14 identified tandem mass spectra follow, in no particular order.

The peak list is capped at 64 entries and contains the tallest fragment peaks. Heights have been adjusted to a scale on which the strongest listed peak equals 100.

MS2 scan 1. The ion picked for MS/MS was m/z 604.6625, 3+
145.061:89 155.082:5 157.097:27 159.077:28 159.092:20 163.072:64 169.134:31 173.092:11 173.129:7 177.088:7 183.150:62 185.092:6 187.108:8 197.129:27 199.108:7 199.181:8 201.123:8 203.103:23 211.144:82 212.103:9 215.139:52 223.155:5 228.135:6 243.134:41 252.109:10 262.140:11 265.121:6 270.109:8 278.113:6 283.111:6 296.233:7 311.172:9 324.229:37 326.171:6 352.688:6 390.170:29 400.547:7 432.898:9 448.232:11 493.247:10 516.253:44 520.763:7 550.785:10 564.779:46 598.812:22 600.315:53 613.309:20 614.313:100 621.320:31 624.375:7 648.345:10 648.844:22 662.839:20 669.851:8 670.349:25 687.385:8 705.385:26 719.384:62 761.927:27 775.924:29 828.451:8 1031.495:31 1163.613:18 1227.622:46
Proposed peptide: LEM[+15.9949]YKVHNPVPLIVGS (0.99)
Modified residues: oxidation on M3 | Mass error: +0.3 ppm | Taxon: Mus musculus
What each peak is: 145.061 (y2-H2O), 157.097 (int(VG)), 163.072 (y2), 169.134 (int(PV-CO)), 183.150 (int(PL-CO)), 197.129 (int(PV)), 211.144 (int(PL)), 212.103 (int(NP)), 215.139 (a2), 243.134 (b2), 252.109 (int(HN)), 262.140 (y3), 311.172 (int(NPV)), 324.229 (int(PLI)), 326.171 (b3-CH4SO), 390.170 (b3), 448.232 (int(VHNP)), 516.253 (b8^2+), 564.779 (b9^2+), 614.313 (b10^2+), 662.839 (b11^2+), 719.384 (b12^2+), 775.924 (b13^2+), 1031.495 (b8), 1227.622 (b10)

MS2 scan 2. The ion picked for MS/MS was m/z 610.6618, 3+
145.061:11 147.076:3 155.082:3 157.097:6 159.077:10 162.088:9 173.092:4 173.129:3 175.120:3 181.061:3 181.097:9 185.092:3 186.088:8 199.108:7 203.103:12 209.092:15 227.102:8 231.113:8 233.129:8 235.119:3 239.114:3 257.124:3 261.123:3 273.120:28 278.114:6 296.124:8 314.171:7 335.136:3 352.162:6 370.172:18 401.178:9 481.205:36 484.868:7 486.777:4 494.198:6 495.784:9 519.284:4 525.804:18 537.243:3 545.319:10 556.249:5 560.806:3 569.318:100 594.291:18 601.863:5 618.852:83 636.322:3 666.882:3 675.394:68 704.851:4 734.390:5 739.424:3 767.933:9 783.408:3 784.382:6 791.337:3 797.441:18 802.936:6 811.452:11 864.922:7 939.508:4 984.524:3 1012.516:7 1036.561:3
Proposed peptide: [-17.0265]-QPSGQLVSPRPAGLHRF (0.99)
Modified residues: cyclisation to pyroglutamate on the N-terminus | Mass error: -3.3 ppm | Taxon: Mus musculus
What each peak is: 145.061 (int(SG)), 157.097 (int(PS-CO)), 181.097 (a2), 185.092 (int(PS)), 186.088 (int(GQ)), 209.092 (b2), 273.120 (int(SGQ)), 278.114 (b3-H2O), 296.124 (b3), 335.136 (b4-H2O), 370.172 (int(PSGQ)), 481.205 (b5), 525.804 (y9^2+), 560.806 (y10-NH3^2+), 569.318 (y10^2+), 594.291 (b6), 618.852 (y11^2+), 666.882 (y12-NH3^2+), 675.394 (y12^2+), 739.424 (y13^2+), 767.933 (y14^2+), 797.441 (y7), 802.936 (y15-NH3^2+), 811.452 (y15^2+)

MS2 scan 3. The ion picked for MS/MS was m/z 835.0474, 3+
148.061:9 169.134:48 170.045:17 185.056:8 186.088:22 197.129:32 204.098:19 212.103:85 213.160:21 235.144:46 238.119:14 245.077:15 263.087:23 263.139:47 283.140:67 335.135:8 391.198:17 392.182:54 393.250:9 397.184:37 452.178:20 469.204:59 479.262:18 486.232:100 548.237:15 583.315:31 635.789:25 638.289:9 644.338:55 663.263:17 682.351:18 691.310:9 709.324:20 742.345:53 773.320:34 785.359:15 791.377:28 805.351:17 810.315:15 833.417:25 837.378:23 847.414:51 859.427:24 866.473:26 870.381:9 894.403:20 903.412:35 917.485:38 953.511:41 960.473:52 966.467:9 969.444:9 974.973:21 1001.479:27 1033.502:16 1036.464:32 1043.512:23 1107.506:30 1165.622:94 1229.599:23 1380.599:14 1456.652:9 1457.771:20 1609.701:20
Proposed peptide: DGNHTLFHNPHVNPLPTGYEDE (0.90)
Modified residues: none | Mass error: +0.1 ppm | Taxon: Mus musculus
What each peak is: 148.061 (y1), 245.077 (y2-H2O), 263.087 (y2), 635.789 (b11^2+), 638.289 (b6), 742.345 (b13^2+), 785.359 (b7), 810.315 (y7), 847.414 (b15^2+), 966.467 (b18-NH3^2+), 974.973 (b18^2+), 1036.464 (b9)

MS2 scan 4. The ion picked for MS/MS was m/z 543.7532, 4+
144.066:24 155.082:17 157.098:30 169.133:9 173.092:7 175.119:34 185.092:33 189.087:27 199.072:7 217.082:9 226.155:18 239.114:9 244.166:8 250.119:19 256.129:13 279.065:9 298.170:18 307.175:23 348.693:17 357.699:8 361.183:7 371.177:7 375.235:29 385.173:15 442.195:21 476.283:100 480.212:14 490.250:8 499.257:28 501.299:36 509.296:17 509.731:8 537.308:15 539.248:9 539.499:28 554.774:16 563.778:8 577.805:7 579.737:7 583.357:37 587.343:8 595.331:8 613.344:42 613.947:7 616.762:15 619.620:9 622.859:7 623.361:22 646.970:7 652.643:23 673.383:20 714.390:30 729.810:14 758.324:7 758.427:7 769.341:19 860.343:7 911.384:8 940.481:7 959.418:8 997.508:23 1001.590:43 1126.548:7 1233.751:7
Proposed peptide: DTVC[+57.0215]RHNYEGPETHTSLR (0.99)
Modified residues: carbamidomethylation on C4 | Mass error: +1.0 ppm
What each peak is: 155.082 (int(GP)), 175.119 (y1), 189.087 (a2), 199.072 (b2-H2O), 217.082 (b2), 239.114 (int(TH)), 298.170 (y5-H2O^2+), 307.175 (y5^2+), 348.693 (y6-H2O^2+), 357.699 (y6^2+), 375.235 (y3), 385.173 (b6^2+), 442.195 (b7^2+), 476.283 (y4), 490.250 (y9-H2O^2+), 499.257 (y9^2+), 539.248 (parent-H2O^4+), 539.499 (parent-NH3^4+), 554.774 (y10-H2O^2+), 563.778 (y10^2+), 579.737 (b9-NH3^2+), 595.331 (y5-H2O), 613.344 (y5), 616.762 (b10^2+), 619.620 (y15^3+), 652.643 (y16^3+), 714.390 (y6), 729.810 (b12^2+), 769.341 (b6), 940.481 (y8), 997.508 (y9), 1126.548 (y10)

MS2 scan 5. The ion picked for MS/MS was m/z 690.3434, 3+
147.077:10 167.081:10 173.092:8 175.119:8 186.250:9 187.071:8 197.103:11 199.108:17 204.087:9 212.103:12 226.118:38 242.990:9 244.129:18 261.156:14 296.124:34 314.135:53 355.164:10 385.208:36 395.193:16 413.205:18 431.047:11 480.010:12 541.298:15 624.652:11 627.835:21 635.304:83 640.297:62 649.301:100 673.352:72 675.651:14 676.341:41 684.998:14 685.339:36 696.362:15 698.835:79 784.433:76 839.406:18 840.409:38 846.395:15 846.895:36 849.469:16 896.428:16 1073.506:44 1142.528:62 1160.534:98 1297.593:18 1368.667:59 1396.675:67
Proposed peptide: LRNYEYYASHVPESVKN (0.90)
Modified residues: none | Mass error: +3.4 ppm | Taxon: Mus musculus
What each peak is: 244.129 (y2-NH3), 261.156 (y2), 296.124 (int(PES-H2O)), 314.135 (int(PES)), 413.205 (int(VPES)), 541.298 (int(PESVK)), 640.297 (b10-H2O^2+), 649.301 (b10^2+), 673.352 (y6), 676.341 (b5), 698.835 (b11^2+), 839.406 (b6), 846.395 (b14-H2O^2+), 896.428 (b15-NH3^2+), 1073.506 (b8), 1142.528 (b9-H2O), 1160.534 (b9), 1297.593 (b10), 1368.667 (a11), 1396.675 (b11)

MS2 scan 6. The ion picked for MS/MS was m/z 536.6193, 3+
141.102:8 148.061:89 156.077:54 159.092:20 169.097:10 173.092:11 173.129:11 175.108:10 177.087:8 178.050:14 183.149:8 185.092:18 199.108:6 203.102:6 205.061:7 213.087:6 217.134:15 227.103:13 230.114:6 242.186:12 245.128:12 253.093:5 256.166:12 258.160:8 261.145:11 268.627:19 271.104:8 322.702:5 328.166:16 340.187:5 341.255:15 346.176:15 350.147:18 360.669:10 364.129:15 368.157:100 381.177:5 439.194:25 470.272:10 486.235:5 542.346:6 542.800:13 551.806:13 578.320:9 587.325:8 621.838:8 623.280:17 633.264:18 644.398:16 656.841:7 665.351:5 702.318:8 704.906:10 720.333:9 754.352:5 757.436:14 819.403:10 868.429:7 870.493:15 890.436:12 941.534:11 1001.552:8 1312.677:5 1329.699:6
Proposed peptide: KKWVNTPFTASSIE (0.99)
Modified residues: none | Mass error: +0.3 ppm | Taxon: Mus musculus
What each peak is: 148.061 (y1), 159.092 (immonium W), 261.145 (y2), 328.166 (int(TPF-H2O)), 346.176 (int(TPF)), 542.346 (b4), 542.800 (b9-H2O^2+), 551.806 (b9^2+), 578.320 (b10-H2O^2+), 587.325 (b10^2+), 621.838 (b11-H2O^2+), 665.351 (b12-H2O^2+), 757.436 (b6), 1001.552 (b8), 1329.699 (b12-H2O)

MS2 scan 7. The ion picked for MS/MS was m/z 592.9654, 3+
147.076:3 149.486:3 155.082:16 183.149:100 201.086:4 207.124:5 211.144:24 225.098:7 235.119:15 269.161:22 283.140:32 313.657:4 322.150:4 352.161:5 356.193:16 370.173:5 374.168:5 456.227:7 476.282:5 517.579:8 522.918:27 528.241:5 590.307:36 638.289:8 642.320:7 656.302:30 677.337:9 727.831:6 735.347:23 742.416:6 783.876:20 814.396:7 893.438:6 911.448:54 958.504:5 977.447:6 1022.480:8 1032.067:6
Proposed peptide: PLPGQSSAQPHSPHSHL (0.99)
Modified residues: none | Mass error: +2.3 ppm | Taxon: Mus musculus
What each peak is: 155.082 (int(PG)), 183.149 (a2), 207.124 (int(PH-CO)), 211.144 (b2), 225.098 (int(HS)), 235.119 (int(PH)), 269.161 (y2), 283.140 (int(PGQ)), 322.150 (int(PHS)), 356.193 (y3), 370.173 (int(PGQS)), 374.168 (int(QSSA)), 456.227 (y8^2+), 522.918 (y15^3+), 528.241 (int(PGQSSA)), 590.307 (y5), 677.337 (y6), 735.347 (y14^2+), 783.876 (y15^2+), 814.396 (y7), 893.438 (y8-H2O), 911.448 (y8), 1022.480 (y9-NH3)

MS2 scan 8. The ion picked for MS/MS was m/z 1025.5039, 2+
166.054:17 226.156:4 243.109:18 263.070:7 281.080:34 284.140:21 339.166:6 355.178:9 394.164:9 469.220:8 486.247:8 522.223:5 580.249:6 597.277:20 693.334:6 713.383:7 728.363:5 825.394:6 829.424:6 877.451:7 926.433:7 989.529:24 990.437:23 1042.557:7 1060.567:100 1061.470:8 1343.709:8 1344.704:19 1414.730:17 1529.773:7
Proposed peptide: KPGTTVEYLAPWANQIDM[+15.9949] (0.99)
Modified residues: oxidation on M18 | Mass error: +2.7 ppm | Taxon: Mus musculus
What each peak is: 166.054 (y1), 226.156 (b2), 243.109 (int(NQ)), 263.070 (y2-H2O), 281.080 (y2), 284.140 (int(PW)), 355.178 (int(APW)), 394.164 (y3), 469.220 (int(PWAN)), 522.223 (y4), 597.277 (int(PWANQ)), 713.383 (b7), 926.433 (y8-CH4SO), 989.529 (b9), 990.437 (y8), 1042.557 (b10-H2O), 1060.567 (b10), 1061.470 (y9), 1343.709 (b12), 1414.730 (b13)

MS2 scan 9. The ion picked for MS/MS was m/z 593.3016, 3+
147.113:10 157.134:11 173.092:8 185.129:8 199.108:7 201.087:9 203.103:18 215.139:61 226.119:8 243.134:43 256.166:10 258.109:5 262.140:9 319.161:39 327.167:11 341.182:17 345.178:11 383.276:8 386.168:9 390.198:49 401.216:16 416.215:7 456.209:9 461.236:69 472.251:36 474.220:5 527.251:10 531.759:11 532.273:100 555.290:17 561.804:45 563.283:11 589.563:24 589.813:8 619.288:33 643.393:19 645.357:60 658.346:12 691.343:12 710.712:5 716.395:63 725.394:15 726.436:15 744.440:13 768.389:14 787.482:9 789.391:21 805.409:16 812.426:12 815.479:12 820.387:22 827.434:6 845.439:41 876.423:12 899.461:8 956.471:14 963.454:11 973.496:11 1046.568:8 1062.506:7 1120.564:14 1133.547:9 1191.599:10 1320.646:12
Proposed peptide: IESKEAFQEALAAAGDK (0.99)
Modified residues: none | Mass error: -3.6 ppm | Taxon: Mus musculus
What each peak is: 147.113 (y1), 157.134 (int(AL-CO)), 173.092 (int(EA-CO)), 185.129 (int(AL)), 201.087 (int(EA)), 215.139 (a2), 243.134 (b2), 256.166 (int(ALA)), 258.109 (int(QE)), 262.140 (y2), 319.161 (y3), 327.167 (int(ESK-H2O)), 345.178 (int(ESK)), 390.198 (y4), 416.215 (int(SKEA)), 461.236 (y5), 474.220 (int(ESKE)), 531.759 (b9^2+), 532.273 (y6), 645.357 (y7), 658.346 (b6), 716.395 (y8), 768.389 (y15^2+), 805.409 (b7), 827.434 (y9-H2O), 845.439 (y9), 956.471 (y10-NH3), 973.496 (y10), 1062.506 (b9), 1120.564 (y11), 1133.547 (b10), 1191.599 (y12), 1320.646 (y13)

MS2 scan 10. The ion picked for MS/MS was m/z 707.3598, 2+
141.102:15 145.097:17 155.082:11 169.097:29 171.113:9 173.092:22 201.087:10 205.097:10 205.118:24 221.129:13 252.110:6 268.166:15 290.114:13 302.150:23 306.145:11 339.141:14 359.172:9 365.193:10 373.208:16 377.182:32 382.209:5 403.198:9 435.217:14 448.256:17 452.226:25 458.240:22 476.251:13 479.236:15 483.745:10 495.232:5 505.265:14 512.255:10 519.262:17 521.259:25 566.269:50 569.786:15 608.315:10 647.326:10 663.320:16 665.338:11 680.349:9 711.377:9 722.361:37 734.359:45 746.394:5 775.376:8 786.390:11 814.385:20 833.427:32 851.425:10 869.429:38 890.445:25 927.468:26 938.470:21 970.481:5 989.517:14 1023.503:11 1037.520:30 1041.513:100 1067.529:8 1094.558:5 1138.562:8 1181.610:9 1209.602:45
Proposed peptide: ATFGVSGGHINPAVS (0.99)
Modified residues: none | Mass error: +0.2 ppm | Taxon: Mus musculus
What each peak is: 141.102 (int(PA-CO)), 145.097 (a2), 155.082 (b2-H2O), 169.097 (int(PA)), 171.113 (int(AV)), 173.092 (b2), 205.097 (int(FG)), 205.118 (y2), 252.110 (int(GGH)), 268.166 (int(PAV)), 302.150 (b3-H2O), 306.145 (int(TFG)), 339.141 (int(SGGH)), 359.172 (b4-H2O), 365.193 (int(HIN)), 373.208 (y4), 377.182 (b4), 382.209 (int(NPAV)), 448.256 (a5), 458.240 (b5-H2O), 476.251 (b5), 512.255 (b11-H2O^2+), 521.259 (b11^2+), 569.786 (b12^2+), 786.390 (a9), 814.385 (b9), 833.427 (y9-H2O), 927.468 (b10), 938.470 (y10), 1023.503 (b11-H2O), 1041.513 (b11), 1094.558 (y12), 1138.562 (b12), 1181.610 (a13), 1209.602 (b13)

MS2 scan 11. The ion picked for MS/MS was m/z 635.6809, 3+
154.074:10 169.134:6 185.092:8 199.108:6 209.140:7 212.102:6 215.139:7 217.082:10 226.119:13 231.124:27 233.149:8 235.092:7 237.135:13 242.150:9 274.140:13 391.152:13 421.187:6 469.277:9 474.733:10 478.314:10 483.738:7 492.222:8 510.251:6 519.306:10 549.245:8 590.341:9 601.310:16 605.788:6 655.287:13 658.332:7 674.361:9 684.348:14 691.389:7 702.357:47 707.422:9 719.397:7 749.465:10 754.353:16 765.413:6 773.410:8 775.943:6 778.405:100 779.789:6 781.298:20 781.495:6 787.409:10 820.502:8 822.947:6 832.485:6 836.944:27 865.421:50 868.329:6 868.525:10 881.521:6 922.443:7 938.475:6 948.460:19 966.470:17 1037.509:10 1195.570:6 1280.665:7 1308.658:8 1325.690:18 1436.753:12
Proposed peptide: [-17.0265]-QLRGYTYTASAIKHVIT (0.99)
Modified residues: cyclisation to pyroglutamate on the N-terminus | Mass error: +2.8 ppm | Taxon: Mus musculus
What each peak is: 209.140 (int(HV-CO)), 215.139 (y2-H2O), 233.149 (y2), 237.135 (int(HV)), 469.277 (y4), 474.733 (b8-H2O^2+), 478.314 (int(IKHV)), 483.738 (b8^2+), 510.251 (b9-H2O^2+), 601.310 (b5), 674.361 (a6), 684.348 (b6-H2O), 702.357 (b6), 778.405 (b14-H2O^2+), 781.495 (y7), 787.409 (b14^2+), 836.944 (b15^2+), 865.421 (b7), 868.525 (y8), 938.475 (a8), 948.460 (b8-H2O), 966.470 (b8), 1037.509 (b9), 1195.570 (b11), 1280.665 (a12), 1308.658 (b12), 1436.753 (b13)

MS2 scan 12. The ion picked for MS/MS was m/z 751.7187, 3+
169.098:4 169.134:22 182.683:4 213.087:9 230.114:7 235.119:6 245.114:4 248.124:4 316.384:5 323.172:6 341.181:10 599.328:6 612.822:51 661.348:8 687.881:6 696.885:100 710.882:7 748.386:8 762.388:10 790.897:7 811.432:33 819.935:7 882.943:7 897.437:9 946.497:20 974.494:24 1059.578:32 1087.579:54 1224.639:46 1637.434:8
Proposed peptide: GTTLDEIWLHILDPKDSDKG (0.90)
Modified residues: none | Mass error: +0.8 ppm | Taxon: Mus musculus
What each peak is: 612.822 (y11^2+), 687.881 (b12-H2O^2+), 696.885 (b12^2+), 974.494 (y9), 1087.579 (y10), 1224.639 (y11)

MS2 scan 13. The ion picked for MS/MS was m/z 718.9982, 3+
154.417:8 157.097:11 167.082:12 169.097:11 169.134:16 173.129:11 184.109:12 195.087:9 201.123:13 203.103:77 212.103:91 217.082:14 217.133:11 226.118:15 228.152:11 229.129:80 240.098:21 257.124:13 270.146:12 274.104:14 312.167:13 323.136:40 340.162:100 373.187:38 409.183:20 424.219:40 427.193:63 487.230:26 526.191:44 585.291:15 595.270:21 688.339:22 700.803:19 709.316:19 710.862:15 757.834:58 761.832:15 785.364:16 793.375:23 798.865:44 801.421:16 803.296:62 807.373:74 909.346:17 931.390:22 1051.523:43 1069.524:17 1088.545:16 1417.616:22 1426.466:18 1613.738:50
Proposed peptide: TDDGHGGYKPFQNPVPNQSP (0.90)
Modified residues: none | Mass error: -1.8 ppm | Taxon: Mus musculus
What each peak is: 203.103 (y2), 217.082 (b2), 340.162 (int(QNP)), 373.187 (int(PFQ)), 427.193 (y4-H2O), 487.230 (int(PFQN)), 526.191 (b5), 700.803 (b13-NH3^2+), 709.316 (b13^2+), 757.834 (b14^2+), 798.865 (b15-NH3^2+), 803.296 (b8), 807.373 (b15^2+), 931.390 (b9), 1417.616 (b13), 1613.738 (b15)

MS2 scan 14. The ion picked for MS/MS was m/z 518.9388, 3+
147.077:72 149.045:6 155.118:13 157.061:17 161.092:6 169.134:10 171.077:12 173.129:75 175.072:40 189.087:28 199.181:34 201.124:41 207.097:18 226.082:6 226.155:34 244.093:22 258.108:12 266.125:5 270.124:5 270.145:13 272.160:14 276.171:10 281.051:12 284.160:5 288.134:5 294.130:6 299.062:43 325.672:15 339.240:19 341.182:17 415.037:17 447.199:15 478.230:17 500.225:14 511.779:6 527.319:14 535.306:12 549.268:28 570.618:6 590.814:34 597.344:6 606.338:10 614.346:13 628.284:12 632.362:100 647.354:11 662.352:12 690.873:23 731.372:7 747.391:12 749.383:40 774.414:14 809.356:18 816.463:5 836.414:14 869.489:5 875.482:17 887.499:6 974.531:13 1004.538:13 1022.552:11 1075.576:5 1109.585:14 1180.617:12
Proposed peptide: SSSIASFKDPKISTS (0.99)
Modified residues: none | Mass error: +0.6 ppm | Taxon: Mus musculus
What each peak is: 147.077 (a2), 157.061 (b2-H2O), 173.129 (int(SI-CO)), 175.072 (b2), 189.087 (y2-H2O), 201.124 (int(SI)), 207.097 (y2), 226.155 (int(PK)), 244.093 (b3-H2O), 272.160 (int(SIA)), 276.171 (int(FK)), 294.130 (y3), 339.240 (int(PKI)), 341.182 (int(KDP)), 478.230 (int(SFKD)), 511.779 (y9^2+), 527.319 (int(PKIST)), 535.306 (y5), 590.814 (y11^2+), 614.346 (y6-H2O), 632.362 (y6), 647.354 (y12^2+), 690.873 (y13^2+), 747.391 (y7), 875.482 (y8), 1004.538 (y9-H2O), 1022.552 (y9), 1109.585 (y10), 1180.617 (y11)

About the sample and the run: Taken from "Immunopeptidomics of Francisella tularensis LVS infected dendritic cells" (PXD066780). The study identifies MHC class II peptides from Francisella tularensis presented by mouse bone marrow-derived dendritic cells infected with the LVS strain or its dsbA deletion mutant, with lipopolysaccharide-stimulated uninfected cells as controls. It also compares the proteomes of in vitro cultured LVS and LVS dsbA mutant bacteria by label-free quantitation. These are peptides measured without any protease digest. For these measurements the instrument was Q Exactive.